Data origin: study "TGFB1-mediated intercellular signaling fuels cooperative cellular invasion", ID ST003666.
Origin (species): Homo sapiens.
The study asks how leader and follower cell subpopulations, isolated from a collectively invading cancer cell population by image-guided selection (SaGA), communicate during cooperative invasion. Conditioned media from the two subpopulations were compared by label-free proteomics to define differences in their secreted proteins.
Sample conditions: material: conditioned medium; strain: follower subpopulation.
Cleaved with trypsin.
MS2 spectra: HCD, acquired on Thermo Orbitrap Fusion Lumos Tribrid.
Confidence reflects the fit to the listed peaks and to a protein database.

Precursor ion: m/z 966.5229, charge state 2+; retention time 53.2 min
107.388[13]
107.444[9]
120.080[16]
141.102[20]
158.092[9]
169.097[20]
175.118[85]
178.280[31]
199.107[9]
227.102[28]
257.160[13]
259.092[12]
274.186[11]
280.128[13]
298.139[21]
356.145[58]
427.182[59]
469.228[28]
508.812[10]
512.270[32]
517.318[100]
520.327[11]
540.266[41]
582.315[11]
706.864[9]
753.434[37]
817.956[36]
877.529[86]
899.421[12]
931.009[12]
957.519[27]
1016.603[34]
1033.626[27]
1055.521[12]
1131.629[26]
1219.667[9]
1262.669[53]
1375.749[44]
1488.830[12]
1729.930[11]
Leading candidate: APEEIIMDRPFLFVVR
Conf.: 0.99
Theoretical neutral mass: 1931.0339 Da; Precursor mass error: -1.4 ppm; Explained intensity: 92%; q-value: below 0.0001; Protein match: Plasminogen activator inhibitor 1 (SERPINE1, P05121); Residues: 371-386; Precursor neutral mass: 1931.031 Da
Annotated peaks: y1 = 175.118, y2 = 274.186, y4 = 520.327, y7 = 877.529, y8 = 1033.626, y8^2+ = 517.318, y12^2+ = 753.434, y13^2+ = 817.956, y15^2+ = 931.009, b2 = 169.097, b3 = 298.139, b4 = 427.182, b5 = 540.266, b8 = 899.421, b9 = 1055.521, b12^2+ = 706.864, y1-17 = 158.092, y2-17 = 257.160, y8-17 = 1016.603, y9-17 = 1131.629, y10-17 = 1262.669, y11-17 = 1375.749, y12-17 = 1488.830, b3-18 = 280.128, a2 = 141.102, a5 = 512.270, parent-18^2+ = 957.519, PE-28 internal = 199.107, PE internal = 227.102, EE internal = 259.092, PEE internal = 356.145, PEEI internal = 469.228, PEEII internal = 582.315, imm. F = 120.080